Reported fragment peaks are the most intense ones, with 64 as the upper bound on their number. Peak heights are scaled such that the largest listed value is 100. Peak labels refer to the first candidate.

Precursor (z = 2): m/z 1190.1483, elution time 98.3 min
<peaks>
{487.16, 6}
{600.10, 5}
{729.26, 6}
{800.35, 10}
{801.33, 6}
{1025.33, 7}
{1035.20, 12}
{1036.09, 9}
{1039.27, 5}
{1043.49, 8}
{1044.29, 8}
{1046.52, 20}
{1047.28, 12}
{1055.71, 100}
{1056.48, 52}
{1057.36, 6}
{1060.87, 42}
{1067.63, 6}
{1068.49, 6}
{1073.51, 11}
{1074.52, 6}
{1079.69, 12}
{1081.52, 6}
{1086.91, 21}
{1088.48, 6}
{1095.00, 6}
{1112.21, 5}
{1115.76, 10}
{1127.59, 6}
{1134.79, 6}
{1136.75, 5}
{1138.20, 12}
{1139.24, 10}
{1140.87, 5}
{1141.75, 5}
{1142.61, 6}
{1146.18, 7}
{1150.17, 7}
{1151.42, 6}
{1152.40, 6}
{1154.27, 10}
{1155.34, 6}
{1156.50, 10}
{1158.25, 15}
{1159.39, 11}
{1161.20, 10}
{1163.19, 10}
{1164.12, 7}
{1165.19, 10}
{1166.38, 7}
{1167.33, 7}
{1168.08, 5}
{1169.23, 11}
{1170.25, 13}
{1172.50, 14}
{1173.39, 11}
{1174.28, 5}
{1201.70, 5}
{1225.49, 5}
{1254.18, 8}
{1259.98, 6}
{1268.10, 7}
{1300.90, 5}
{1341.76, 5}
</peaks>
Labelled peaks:
ion	m/z
y5	487.16
y6	600.10
y7	729.26
y8	800.35
y8 iso1	801.33
y22-H2O++	1046.52
y22++	1055.71
b12 or y11	1154.27
Candidates, best first: {"[Carbamidomethyl]-VIPGAAEGSSDLAQLLAELGGVVR": "40%"}
Precursor neutral mass: 2378.282 Da

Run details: Enzyme: trypsin. Peptides were fragmented with CID. Expect fragment mass errors of up to 0.5 m/z.